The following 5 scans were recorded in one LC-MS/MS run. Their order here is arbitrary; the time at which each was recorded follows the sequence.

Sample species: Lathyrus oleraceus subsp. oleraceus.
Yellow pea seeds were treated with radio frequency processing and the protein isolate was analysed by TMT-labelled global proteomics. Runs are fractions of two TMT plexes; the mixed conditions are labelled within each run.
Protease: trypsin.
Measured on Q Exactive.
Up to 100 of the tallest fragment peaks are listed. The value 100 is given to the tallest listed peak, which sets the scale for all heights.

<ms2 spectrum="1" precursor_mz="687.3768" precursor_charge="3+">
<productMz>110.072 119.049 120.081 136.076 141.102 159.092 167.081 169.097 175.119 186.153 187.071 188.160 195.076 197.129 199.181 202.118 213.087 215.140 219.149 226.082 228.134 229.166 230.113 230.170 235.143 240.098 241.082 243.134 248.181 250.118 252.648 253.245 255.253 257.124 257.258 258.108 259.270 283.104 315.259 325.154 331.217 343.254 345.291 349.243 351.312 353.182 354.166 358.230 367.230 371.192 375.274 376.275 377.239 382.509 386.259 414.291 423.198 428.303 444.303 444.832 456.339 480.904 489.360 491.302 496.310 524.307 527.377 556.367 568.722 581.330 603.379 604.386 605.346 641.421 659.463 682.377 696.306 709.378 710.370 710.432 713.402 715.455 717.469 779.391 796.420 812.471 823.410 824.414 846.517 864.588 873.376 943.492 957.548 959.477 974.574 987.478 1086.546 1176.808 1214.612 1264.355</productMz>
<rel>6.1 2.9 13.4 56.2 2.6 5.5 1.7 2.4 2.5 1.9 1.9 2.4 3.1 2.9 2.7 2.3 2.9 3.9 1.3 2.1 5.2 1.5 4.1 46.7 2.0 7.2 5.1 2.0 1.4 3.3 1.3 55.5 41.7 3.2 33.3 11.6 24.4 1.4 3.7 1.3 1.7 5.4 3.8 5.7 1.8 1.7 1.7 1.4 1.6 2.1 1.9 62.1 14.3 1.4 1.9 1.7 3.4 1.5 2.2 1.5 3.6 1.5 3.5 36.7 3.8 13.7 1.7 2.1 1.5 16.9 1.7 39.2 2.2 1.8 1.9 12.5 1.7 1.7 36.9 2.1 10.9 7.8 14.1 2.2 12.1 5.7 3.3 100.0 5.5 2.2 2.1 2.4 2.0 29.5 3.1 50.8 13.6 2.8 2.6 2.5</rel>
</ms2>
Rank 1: [TMT6plex]-FFGENYVQEIIDK[TMT6plex]
P(correct): 0.99
Peak labels: [(824.414, "b(5)"), (376.275, "y(1)"), (136.076, "immonium Y"), (987.478, "b(6)"), (230.170, "tag ion"), (604.386, "y(3)"), (710.370, "b(4)"), (491.302, "y(2)"), (959.477, "a(6)"), (581.330, "b(3)"), (377.239, "b(1)"), (717.469, "y(4)"), (524.307, "b(2)"), (1086.546, "b(7)"), (120.081, "immonium F"), (682.377, "a(4)"), (796.420, "a(5)"), (258.108, "QE internal"), (240.098, "QE-H2O internal"), (349.243, "a(1)"), (846.517, "y(5)"), (228.134, "VQ internal"), (230.113, "QE-CO internal"), (215.140, "EI-CO internal"), (496.310, "a(2)"), (974.574, "y(6)"), (1214.612, "b(8)"), (371.192, "QEI internal"), (957.548, "y(6)-NH3"), (243.134, "EI internal"), (187.071, "GE internal"), (353.182, "QEI-H2O internal")]
Retention time: 83.2 min

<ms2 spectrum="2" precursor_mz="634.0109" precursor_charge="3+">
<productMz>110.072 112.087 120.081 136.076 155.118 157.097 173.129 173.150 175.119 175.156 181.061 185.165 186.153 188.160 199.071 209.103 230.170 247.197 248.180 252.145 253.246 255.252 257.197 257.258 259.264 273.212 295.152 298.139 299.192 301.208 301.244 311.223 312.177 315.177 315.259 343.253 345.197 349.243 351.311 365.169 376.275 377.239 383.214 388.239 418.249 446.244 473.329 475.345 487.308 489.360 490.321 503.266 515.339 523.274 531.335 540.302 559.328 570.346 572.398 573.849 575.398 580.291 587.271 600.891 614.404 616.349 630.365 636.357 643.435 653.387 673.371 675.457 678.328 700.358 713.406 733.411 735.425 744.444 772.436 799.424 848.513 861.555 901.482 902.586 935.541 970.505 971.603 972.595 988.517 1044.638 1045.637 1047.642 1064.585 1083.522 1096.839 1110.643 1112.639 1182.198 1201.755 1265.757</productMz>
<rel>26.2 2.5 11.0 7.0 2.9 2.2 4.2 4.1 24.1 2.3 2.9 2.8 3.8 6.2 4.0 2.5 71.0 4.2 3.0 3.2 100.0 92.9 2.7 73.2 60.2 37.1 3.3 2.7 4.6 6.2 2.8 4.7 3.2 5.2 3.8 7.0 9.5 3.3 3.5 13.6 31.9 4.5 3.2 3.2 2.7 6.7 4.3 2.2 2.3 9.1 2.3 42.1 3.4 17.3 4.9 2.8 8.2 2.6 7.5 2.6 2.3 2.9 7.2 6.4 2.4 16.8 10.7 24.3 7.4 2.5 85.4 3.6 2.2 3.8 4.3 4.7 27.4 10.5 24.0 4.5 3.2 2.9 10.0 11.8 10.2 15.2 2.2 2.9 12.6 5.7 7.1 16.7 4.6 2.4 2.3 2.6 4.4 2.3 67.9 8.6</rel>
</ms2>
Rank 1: [TMT6plex]-ASDLGVESIVIGM[Oxidation]AHR
P(correct): 0.99
Peak labels: [(673.371, "b(5)"), (230.170, "tag ion"), (503.266, "b(3)"), (273.212, "a(1)"), (735.425, "y(7)-CH4SO"), (110.072, "immonium H"), (636.357, "y(6)-CH4SO"), (175.119, "y(1)"), (772.436, "b(6)"), (523.274, "y(5)-CH4SO"), (616.349, "b(4)"), (970.505, "b(8)-H2O"), (988.517, "b(8)"), (744.444, "a(6)"), (935.541, "y(9)-CH4SO"), (901.482, "b(7)"), (587.271, "y(5)"), (301.208, "b(1)"), (1064.585, "y(10)-CH4SO"), (799.424, "y(7)"), (700.358, "y(6)"), (295.152, "y(2)-NH3"), (388.239, "b(2)"), (312.177, "y(2)"), (848.513, "y(8)-CH4SO"), (383.214, "y(3)"), (112.087, "immonium R-NH3")]
Retention time: 54.9 min

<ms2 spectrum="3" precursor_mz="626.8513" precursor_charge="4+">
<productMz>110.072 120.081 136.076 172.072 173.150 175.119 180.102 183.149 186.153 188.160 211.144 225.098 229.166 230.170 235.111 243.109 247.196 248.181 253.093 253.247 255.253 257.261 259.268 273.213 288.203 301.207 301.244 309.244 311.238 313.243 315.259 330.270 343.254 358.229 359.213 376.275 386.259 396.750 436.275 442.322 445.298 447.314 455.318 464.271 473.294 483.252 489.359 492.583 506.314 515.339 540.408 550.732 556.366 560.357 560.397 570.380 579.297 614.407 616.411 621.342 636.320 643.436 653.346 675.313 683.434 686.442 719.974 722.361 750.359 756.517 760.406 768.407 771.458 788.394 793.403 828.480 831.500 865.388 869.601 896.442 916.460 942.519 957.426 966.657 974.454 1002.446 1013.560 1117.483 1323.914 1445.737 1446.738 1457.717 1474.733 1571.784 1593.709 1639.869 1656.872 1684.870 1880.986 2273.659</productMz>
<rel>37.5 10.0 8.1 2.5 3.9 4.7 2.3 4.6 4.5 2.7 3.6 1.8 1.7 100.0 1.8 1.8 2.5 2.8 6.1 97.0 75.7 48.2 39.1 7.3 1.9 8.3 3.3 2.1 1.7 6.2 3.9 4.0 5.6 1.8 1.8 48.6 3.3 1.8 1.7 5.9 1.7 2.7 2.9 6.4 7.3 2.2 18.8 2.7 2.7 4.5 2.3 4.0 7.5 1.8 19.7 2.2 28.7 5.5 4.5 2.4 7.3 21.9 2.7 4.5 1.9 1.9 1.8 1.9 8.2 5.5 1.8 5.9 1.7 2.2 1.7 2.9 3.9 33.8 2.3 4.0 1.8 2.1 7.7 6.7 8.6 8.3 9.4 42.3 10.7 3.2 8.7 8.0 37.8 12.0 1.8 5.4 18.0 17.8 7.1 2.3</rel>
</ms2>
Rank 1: [TMT6plex]-AYDGNDHDK[TMT6plex]PLLM[Oxidation]AIK[TMT6plex]
P(correct): 0.99
Peak labels: [(230.170, "tag ion"), (376.275, "y(1)"), (1117.483, "b(8)"), (1474.733, "b(9)"), (110.072, "immonium H"), (865.388, "b(6)"), (579.297, "b(3)"), (643.436, "y(4)-CH4SO"), (560.397, "y(3)"), (489.359, "y(2)"), (1656.872, "a(11)"), (1684.870, "b(11)"), (1571.784, "b(10)"), (1323.914, "y(8)-CH4SO"), (1446.738, "a(9)"), (974.454, "a(7)"), (301.207, "b(1)"), (1002.446, "b(7)"), (750.359, "b(5)"), (136.076, "immonium Y"), (1457.717, "b(9)-NH3"), (273.213, "a(1)"), (636.320, "b(4)"), (1880.986, "b(13)-CH4SO"), (966.657, "y(7)-CH4SO"), (464.271, "b(2)"), (756.517, "y(5)-CH4SO"), (550.732, "b(8)-NH3++"), (869.601, "y(6)-CH4SO"), (683.434, "DK[TMT6plex]PL internal"), (436.275, "a(2)")]
Retention time: 50.4 min

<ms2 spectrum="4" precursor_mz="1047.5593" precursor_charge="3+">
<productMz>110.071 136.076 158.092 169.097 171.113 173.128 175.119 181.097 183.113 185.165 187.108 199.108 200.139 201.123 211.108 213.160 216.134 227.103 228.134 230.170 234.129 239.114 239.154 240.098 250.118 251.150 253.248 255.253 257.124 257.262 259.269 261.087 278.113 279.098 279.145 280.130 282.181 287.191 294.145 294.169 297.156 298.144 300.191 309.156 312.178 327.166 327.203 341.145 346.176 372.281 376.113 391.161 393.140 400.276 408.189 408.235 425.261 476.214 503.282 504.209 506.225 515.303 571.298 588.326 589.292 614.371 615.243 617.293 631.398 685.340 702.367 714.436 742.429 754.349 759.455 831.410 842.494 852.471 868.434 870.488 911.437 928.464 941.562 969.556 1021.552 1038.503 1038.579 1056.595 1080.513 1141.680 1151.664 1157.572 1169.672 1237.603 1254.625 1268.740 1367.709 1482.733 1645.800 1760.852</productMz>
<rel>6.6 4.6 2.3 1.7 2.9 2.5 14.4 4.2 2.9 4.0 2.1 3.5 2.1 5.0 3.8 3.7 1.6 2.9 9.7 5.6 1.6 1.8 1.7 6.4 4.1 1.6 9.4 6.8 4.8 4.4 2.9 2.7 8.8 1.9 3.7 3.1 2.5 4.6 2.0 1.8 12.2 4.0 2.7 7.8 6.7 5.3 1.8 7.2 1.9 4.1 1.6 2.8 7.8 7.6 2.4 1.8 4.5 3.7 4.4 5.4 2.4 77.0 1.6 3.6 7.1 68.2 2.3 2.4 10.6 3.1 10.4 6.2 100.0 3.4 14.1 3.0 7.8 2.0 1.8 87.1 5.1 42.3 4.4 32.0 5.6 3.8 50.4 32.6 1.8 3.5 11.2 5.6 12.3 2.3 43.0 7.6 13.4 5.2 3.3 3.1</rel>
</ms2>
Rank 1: [TMT6plex]-GIDVQQVSLVINYDLPTQPENYLHR
P(correct): 0.99
Peak labels: [(742.429, "b(5)"), (870.488, "b(6)"), (515.303, "b(3)"), (614.371, "b(4)"), (1038.579, "b(8)-H2O"), (1254.625, "y(10)"), (928.464, "y(7)"), (1056.595, "b(8)"), (969.556, "b(7)"), (175.119, "y(1)"), (1367.709, "y(11)"), (1169.672, "b(9)"), (1151.664, "b(9)-H2O"), (702.367, "y(5)"), (228.134, "VQ internal"), (278.113, "NY internal"), (842.494, "a(6)"), (393.140, "NYD internal"), (309.156, "PTQ-H2O internal"), (400.276, "b(2)"), (1268.740, "b(10)"), (341.145, "PEN internal"), (312.178, "y(2)"), (110.071, "immonium H"), (714.436, "a(5)"), (1157.572, "y(9)"), (230.170, "tag ion"), (504.209, "PENY internal"), (327.166, "PTQ internal"), (1482.733, "y(12)"), (911.437, "y(7)-NH3"), (201.123, "SL internal"), (257.124, "QQ internal"), (287.191, "b(1)"), (136.076, "immonium Y"), (425.261, "y(3)"), (941.562, "a(7)"), (181.097, "PT-H2O internal"), (250.118, "NY-CO internal"), (372.281, "a(2)"), (185.165, "LV-CO internal"), (1038.503, "y(8)-H2O"), (213.160, "LV internal"), (588.326, "y(4)"), (1141.680, "a(9)"), (199.108, "PT internal"), (754.349, "PENYLH internal"), (1645.800, "y(13)"), (685.340, "y(5)-NH3"), (831.410, "y(6)"), (227.103, "PE internal"), (171.113, "PT-CO internal"), (183.113, "SL-H2O internal"), (300.191, "VSL internal"), (282.181, "VSL-H2O internal"), (173.128, "SL-CO internal"), (506.225, "INYD internal"), (617.293, "PENYL internal"), (1237.603, "y(10)-NH3"), (158.092, "y(1)-NH3"), (200.139, "VQ-CO internal"), (187.108, "VS internal"), (852.471, "b(6)-H2O"), (279.098, "YD internal"), (408.235, "y(3)-NH3"), (327.203, "VIN internal"), (294.169, "y(2)-H2O"), (169.097, "VS-H2O internal"), (251.150, "LH internal"), (571.298, "y(4)-NH3")]
Retention time: 79.5 min

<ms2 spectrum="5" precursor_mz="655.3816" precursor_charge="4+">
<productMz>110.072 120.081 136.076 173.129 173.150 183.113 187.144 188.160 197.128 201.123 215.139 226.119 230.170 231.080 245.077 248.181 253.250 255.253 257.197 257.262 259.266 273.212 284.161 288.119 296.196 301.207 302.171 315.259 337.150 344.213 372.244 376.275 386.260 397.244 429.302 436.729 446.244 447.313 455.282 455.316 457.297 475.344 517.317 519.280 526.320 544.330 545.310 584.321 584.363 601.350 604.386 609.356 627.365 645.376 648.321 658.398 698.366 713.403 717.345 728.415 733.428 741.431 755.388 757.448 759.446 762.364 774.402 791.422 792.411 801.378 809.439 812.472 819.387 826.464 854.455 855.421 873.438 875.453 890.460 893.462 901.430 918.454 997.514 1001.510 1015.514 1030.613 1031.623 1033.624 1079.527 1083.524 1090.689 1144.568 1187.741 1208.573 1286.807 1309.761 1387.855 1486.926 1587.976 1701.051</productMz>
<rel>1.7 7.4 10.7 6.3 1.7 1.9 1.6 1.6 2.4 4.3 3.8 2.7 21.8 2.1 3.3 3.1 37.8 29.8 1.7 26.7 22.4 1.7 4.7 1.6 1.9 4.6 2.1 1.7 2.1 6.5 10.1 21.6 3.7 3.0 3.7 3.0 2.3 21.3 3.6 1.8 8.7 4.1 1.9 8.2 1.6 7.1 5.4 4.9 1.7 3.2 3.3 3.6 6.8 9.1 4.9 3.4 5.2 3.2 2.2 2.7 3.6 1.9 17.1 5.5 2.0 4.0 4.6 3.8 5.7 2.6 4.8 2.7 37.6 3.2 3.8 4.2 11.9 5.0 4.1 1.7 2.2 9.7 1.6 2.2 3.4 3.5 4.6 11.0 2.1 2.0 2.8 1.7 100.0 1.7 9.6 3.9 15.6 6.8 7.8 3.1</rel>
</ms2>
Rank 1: [TMT6plex]-AAM[Oxidation]ENGVLTVTVPK[TMT6plex]EEVK[TMT6plex]
P(correct): 0.99
Peak labels: [(1187.741, "y(6)"), (819.387, "b(6)"), (230.170, "tag ion"), (376.275, "y(1)"), (755.388, "b(6)-CH4SO"), (1387.855, "y(8)"), (372.244, "b(2)"), (918.454, "b(7)"), (1286.807, "y(7)"), (519.280, "b(3)"), (1587.976, "y(10)"), (1486.926, "y(9)"), (698.366, "b(5)-CH4SO"), (584.321, "b(4)-CH4SO"), (648.321, "b(4)"), (284.161, "TVT-H2O internal"), (301.207, "b(1)"), (890.460, "a(7)"), (475.344, "y(2)"), (762.364, "b(5)"), (1309.761, "precursor++"), (854.455, "b(7)-CH4SO"), (455.282, "b(3)-CH4SO"), (733.428, "y(4)"), (604.386, "y(3)"), (713.403, "PK[TMT6plex]EE internal"), (1701.051, "y(11)"), (397.244, "VTVP internal"), (1090.689, "y(5)"), (812.472, "PK[TMT6plex]EEV internal"), (801.378, "b(6)-H2O"), (901.430, "b(7)-NH3"), (302.171, "TVT internal"), (584.363, "PK[TMT6plex]E internal"), (273.212, "a(1)")]
Retention time: 54.5 min